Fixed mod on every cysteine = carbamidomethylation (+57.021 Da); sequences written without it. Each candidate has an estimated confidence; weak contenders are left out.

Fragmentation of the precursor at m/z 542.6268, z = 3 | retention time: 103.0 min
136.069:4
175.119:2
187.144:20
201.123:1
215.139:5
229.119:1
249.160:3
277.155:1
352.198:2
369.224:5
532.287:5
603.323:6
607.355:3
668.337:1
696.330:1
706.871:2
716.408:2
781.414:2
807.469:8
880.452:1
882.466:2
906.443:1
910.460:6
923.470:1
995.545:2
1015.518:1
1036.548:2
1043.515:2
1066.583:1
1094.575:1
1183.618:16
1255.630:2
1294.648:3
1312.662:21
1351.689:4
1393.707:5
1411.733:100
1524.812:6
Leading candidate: no reliable match

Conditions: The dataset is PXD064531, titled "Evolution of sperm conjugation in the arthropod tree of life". Experimental condition: organism: Cuerna striata; material: spermatostyles (pooled from several males); extract: SDS-PAGE gel slice, in-gel tryptic digest; fraction: gel slice 3. Peptides were generated by digestion with trypsin. For these measurements the instrument was Orbitrap Fusion Lumos.